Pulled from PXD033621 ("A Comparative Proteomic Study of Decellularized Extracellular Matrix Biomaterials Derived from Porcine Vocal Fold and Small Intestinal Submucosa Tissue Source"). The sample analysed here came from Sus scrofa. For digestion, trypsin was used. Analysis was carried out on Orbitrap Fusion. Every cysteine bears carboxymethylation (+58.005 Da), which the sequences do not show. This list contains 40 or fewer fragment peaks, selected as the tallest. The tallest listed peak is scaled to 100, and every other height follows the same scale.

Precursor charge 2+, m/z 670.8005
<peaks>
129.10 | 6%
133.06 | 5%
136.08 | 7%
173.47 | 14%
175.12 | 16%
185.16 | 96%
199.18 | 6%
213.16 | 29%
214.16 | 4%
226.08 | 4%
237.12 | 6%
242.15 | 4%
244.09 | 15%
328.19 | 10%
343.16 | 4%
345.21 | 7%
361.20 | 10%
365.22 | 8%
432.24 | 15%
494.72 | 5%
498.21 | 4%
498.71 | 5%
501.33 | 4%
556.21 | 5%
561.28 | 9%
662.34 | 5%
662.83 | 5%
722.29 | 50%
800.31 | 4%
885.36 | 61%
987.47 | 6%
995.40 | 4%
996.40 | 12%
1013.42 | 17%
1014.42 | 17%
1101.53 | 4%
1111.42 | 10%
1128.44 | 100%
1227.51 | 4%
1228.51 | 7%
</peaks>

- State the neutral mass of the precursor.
  Neutral mass: 1339.586 Da; formula: (m/z − 1.00728) × 2.

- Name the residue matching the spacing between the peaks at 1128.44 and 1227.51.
  The residue mass of valine (V) is 99.07, which matches the gap of 99.07.

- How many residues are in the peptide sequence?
  The peptide is 10 residues long.

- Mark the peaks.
  175.12 y1 +R | 361.20 y2 +W | 432.24 y3 +A | 561.28 y4 +E | 722.29 y5 +C | 885.36 y6 +Y | 1013.42 y7 +Q | 1128.44 y8 +D | 1227.51 y9 +V | 213.16 b2 +LV | 328.19 b3 +D | 995.40 y7-H2O | 996.40 y7-NH3 | 498.21 y7-H2O^2+ | 1111.42 y8-NH3 | 556.21 y8-NH3^2+ | 185.16 a2 | 244.09 internal DQ | 343.16 internal VDQ | 136.08 immonium Y | 1014.42 y7 M+1

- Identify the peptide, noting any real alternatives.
  LVDQYCEAWR
Assignment confidence: 99%

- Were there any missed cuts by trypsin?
  Count: 0.

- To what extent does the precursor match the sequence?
  Calculated m/z: 670.8006; error: -0.2 ppm.

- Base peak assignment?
  The ion observed at m/z 1128.44 is y8. It represents the last 8 residues (DQYCEAWR), charge 1+.

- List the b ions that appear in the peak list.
  b2 and b3.